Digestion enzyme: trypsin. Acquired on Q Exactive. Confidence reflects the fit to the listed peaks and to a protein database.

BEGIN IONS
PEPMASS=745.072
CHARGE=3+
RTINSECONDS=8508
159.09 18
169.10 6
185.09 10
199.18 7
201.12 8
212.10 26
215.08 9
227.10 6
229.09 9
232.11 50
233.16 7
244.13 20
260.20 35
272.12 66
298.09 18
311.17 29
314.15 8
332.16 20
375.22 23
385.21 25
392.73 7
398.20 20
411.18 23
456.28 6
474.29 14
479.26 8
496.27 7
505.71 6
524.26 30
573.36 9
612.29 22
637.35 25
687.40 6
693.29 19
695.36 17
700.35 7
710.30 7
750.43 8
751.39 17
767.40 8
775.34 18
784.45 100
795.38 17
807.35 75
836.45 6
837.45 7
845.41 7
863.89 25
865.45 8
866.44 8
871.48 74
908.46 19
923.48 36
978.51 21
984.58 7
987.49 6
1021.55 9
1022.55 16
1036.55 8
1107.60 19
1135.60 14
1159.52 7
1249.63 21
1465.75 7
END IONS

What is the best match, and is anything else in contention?
* DGVLIC[+57.0215]HLLNNLSPNVVDLK - 0.99

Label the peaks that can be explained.
260.20 y2; 375.22 y3; 474.29 y4; 573.36 y5; 687.40 y6; 784.45 y7; 392.73 y7++; 871.48 y8; 272.12 b3; 385.21 b4; 795.38 b7; 908.46 b8; 1021.55 b9; 1249.63 b11; 456.28 y4-H2O; 978.51 b18-H2O++; 244.13 a3; 185.09 internal SP; 201.12 internal LS; 212.10 internal PN; 229.09 internal NN; 298.09 internal C[+57.0215]H; 311.17 internal PNV; 398.20 internal SPNV; 411.18 internal IC[+57.0215]H; 524.26 internal LIC[+57.0215]H

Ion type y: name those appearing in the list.
y2, y3, y4, y5, y6, y7 and y8.